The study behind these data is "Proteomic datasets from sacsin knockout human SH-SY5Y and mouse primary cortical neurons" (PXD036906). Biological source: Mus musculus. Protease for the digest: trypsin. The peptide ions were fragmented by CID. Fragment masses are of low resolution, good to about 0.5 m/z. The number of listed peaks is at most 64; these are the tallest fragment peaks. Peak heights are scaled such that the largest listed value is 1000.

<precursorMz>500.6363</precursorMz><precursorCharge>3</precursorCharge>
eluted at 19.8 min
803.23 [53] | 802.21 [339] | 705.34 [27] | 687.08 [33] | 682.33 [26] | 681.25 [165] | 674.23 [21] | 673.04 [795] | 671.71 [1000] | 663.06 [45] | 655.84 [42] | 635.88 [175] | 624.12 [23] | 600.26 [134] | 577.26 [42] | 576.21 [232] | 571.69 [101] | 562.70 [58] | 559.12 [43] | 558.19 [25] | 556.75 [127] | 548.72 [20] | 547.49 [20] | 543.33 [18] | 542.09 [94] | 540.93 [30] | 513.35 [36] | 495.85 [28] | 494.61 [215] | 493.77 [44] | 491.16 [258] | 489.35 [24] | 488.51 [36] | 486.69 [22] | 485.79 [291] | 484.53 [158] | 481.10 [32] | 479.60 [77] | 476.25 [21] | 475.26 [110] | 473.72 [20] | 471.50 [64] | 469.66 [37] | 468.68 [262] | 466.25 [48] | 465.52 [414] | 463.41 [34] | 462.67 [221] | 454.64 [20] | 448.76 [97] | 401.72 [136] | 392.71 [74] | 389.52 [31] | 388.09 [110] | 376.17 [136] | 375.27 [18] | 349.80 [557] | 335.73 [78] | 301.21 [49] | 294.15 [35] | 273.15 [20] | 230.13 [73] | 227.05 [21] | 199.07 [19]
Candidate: [TMT6plex]-ASPGRPETVK[TMT6plex] 0.99
Backbone bonds with an ion: 8 of 9
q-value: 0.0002
Protein match: Adenomatous polyposis coli protein 2 (Apc2, Q9Z1K7)
Location: 2058-2067
Taxon: Mus musculus
Precursor neutral mass: 1498.887 Da
Peak annotations: [(349.80, "b5²⁺"), (802.21, "y5"), (576.21, "y3"), (462.67, "b7²⁺"), (494.61, "parent-H2O³⁺"), (376.17, "y1"), (401.72, "y5²⁺"), (600.26, "y9²⁺"), (556.75, "y8²⁺"), (388.09, "b2"), (475.26, "y2"), (542.09, "b4"), (562.70, "b9²⁺"), (803.23, "y5 isotope"), (301.21, "b1"), (577.26, "y3 isotope"), (513.35, "b8²⁺"), (705.34, "y4"), (476.25, "y2 isotope")]